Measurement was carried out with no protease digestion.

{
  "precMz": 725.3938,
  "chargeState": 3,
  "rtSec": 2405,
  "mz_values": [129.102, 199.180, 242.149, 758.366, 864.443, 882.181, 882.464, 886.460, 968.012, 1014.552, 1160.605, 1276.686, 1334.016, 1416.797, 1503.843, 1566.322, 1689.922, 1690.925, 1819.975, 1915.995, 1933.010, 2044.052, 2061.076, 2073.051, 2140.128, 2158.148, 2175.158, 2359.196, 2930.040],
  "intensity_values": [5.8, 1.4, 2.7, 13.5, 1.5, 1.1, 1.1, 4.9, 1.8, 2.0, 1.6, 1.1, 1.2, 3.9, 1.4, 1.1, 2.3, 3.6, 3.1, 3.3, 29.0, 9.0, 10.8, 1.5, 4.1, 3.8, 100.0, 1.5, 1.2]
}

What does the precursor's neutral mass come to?
2173.160 Da, obtained as 3 × (m/z − 1.00728).

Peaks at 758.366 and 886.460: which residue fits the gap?
The spacing of 128.094 matches lysine (K), whose residue mass is 128.095.

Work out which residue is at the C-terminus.
E, glutamate.

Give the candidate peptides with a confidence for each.
IQNEWKVYVKKPLDREE, 0.99

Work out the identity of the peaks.
y6 758.366
y7 886.460
y8 1014.552
y10 1276.686
y12 1503.843
y13 1689.922
y15 1933.010
y16 2061.076
b2 242.149
b9 1160.605
b11 1416.797
y15-NH3 1915.995
y16-NH3 2044.052
y13 13C 1690.925

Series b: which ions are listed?
b2, b9 and b11.

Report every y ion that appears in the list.
y6, y7, y8, y10, y12, y13, y15 and y16.